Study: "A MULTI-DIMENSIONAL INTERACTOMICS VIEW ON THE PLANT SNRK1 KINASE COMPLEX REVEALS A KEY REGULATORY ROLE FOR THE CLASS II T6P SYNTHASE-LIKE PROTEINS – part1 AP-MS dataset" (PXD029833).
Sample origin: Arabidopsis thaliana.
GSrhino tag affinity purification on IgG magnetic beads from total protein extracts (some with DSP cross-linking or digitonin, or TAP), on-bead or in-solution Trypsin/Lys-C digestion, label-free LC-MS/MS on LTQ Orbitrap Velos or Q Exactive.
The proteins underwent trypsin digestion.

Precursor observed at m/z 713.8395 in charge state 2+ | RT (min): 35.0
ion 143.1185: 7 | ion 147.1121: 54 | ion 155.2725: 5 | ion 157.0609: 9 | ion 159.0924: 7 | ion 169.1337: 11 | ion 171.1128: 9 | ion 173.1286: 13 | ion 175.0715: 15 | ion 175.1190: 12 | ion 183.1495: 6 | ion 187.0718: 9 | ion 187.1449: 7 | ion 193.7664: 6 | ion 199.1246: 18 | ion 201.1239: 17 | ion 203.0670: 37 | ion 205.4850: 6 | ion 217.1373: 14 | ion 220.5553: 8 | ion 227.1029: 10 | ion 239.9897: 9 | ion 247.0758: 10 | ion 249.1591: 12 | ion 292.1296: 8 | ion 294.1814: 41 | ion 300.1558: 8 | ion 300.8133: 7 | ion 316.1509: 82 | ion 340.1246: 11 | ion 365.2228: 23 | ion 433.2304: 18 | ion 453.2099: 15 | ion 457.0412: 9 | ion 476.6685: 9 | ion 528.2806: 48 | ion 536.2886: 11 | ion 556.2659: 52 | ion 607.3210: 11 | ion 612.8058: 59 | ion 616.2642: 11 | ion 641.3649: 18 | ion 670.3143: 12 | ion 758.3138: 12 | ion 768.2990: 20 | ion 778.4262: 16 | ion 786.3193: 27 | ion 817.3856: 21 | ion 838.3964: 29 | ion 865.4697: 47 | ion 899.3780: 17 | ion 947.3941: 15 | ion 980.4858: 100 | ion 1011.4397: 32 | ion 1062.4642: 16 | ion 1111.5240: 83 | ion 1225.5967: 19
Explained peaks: y1+ 147.1121, a2+ 175.0715, b2+ 203.0670, internal-MD 247.0758, y2+ 294.1814, b3+ 316.1509, internal-DSH 340.1246, y3+ 365.2228, y7++ 433.2304, internal-DSHI 453.2099, y4+ 528.2806, y9++ 556.2659, y10++ 612.8058, y5+ 641.3649, y11++ 670.3143, a7+ 758.3138, b7-H2O+ 768.2990, y6+ 778.4262, b7+ 786.3193, y7+ 865.4697, b8+ 899.3780, y8+ 980.4858, b9+ 1062.4642, y9+ 1111.5240
Potential peptides: {"SDLMDSHIYAFK": "almost certain, 99%"}
PTMs: none; Molecular formula: C64H95N15O20S; Share of listed intensity explained: 68%; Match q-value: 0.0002; Order not shown by the fragments: none